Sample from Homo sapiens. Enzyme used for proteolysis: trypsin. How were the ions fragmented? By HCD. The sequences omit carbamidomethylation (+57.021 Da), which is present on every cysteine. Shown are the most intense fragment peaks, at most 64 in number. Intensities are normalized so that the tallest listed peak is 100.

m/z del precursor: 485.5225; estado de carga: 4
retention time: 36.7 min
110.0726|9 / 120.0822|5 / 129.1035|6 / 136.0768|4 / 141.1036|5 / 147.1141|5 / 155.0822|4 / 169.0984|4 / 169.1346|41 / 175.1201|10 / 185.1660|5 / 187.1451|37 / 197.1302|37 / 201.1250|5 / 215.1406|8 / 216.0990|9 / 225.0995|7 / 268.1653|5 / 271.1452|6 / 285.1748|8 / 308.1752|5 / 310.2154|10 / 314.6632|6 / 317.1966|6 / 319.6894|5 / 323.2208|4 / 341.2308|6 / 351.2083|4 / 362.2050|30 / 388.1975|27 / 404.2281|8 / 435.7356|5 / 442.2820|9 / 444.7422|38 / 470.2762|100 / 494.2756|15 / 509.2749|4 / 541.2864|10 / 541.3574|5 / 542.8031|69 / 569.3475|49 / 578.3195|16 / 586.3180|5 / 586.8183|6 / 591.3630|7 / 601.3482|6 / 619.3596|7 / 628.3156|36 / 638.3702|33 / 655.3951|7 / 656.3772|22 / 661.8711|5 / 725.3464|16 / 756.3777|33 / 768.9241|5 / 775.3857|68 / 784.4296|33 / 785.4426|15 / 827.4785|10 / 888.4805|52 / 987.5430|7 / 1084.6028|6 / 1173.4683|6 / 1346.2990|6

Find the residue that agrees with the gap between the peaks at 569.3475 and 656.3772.
The gap comes to 87.0297. The residue that fits is serine (S), residue mass 87.0320.

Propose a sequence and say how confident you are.
RALEVSQAPVIFSHSAAR (prob. 0.99)

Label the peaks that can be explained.
imm H = 110.0726, imm F = 120.0822, internal AP-CO = 141.1036, internal AP = 169.0984, internal PV-CO = 169.1346, y1 = 175.1201, internal PV = 197.1302, internal SQ = 216.0990, internal SH = 225.0995, internal APV = 268.1653, y5^2 = 271.1452, b5^2 = 285.1748, internal PVI = 310.2154, y6^2 = 314.6632, y3 = 317.1966, b6-H2O^2 = 319.6894, b3-H2O = 323.2208, b3 = 341.2308, y10^3 = 362.2050, y7^2 = 388.1975, y4 = 404.2281, y8-H2O^2 = 435.7356, a4 = 442.2820, y8^2 = 444.7422, b4 = 470.2762, y9^2 = 494.2756, y5 = 541.2864, y10^2 = 542.8031, b5 = 569.3475, y11^2 = 578.3195, y6 = 628.3156, b6-H2O = 638.3702, b6 = 656.3772, y7 = 775.3857, b7 = 784.4296, y8 = 888.4805, y9 = 987.5430, y10 = 1084.6028

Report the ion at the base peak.
What appears at m/z 470.2762 is b4, namely the first 4 residues (RALE), charge 1+.

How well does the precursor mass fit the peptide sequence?
From the calculated m/z, 485.5182, an error of +8.9 ppm follows.

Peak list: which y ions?
y1, y3, y4, y5, y6, y7, y8, y9, y10 and y11.

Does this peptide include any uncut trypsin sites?
Yes, 1; the enzyme did not cut after R1.